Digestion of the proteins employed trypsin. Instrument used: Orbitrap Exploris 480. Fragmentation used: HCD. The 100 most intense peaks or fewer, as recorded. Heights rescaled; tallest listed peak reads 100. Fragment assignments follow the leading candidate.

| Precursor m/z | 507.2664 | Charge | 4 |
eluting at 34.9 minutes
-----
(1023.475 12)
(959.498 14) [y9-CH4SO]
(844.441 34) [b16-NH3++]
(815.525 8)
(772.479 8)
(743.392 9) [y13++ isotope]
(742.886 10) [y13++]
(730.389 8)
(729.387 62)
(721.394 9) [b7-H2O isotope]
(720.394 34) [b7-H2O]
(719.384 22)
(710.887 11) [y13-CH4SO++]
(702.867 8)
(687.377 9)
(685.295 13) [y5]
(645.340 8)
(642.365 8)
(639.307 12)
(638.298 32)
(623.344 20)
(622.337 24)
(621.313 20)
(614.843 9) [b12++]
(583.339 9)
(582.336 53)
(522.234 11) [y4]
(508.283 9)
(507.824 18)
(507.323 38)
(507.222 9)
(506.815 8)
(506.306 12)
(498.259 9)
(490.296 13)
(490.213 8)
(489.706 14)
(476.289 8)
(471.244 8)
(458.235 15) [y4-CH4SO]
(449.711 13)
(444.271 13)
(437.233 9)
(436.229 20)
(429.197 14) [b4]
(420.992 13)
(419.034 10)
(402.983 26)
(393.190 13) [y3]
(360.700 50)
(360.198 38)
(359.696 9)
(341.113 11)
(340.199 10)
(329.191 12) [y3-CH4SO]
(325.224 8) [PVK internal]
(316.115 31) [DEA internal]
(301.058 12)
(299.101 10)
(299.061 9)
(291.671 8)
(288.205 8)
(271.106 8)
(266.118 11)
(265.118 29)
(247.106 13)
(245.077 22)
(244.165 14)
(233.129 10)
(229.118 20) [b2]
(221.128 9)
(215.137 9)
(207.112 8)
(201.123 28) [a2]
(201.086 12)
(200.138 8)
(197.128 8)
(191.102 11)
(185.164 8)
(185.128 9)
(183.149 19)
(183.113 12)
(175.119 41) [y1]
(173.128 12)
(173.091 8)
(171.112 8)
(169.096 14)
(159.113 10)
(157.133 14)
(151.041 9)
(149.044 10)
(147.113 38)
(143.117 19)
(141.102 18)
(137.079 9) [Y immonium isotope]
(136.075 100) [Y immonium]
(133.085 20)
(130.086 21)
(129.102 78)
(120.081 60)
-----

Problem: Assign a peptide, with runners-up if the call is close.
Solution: LDEAIPVKHPAGIYEAM[Oxidation]R [secure]

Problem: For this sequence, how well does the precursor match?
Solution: Referenced to the computed m/z of 507.2661, the error is +0.6 ppm.

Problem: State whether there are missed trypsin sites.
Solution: The sequence shows 1: after K8.